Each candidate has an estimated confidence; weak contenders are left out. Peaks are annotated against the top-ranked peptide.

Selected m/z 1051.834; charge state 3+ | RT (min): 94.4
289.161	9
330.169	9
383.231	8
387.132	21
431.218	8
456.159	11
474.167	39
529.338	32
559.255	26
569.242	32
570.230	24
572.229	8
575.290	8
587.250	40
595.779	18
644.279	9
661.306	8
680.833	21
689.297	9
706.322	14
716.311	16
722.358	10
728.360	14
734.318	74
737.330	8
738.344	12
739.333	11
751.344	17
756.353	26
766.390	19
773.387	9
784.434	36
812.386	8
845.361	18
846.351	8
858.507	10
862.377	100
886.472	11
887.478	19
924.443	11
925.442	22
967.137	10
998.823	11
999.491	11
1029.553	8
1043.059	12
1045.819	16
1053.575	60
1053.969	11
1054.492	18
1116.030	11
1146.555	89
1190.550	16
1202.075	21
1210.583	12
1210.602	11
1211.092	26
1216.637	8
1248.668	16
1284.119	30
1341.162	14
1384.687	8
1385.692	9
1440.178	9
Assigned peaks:
ion	m/z
b7	862.377
y21(2+)	1146.555
b6	734.318
b5	587.250
b4	474.167
b5-H2O	569.242
y23(2+)	1284.119
y22(2+) 13C	1211.092
a5	559.255
b3	387.132
y12(2+)	680.833
y22-NH3(2+)	1202.075
b7-NH3	845.361
y10(2+)	595.779
y10	1190.550
precursor-H2O(3+)	1045.819
b6-H2O	716.311
a6	706.322
y22(2+)	1210.583
y8	924.443
b4-H2O	456.159
y6	722.358
y26-NH3(2+)	1440.178
y5	575.290
Possible peptides:
1) C(+57.02)PESLFQPSFLGMEVAGIHETTFN(-17.03)SIMK	35%
Neutral mass: 3152.480 Da

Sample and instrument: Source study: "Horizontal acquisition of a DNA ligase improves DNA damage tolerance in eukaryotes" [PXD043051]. Biological source: Adineta vaga. The sample: material: whole animal soluble protein extract. Proteolysis was carried out with trypsin. Data were collected on timsTOF Pro.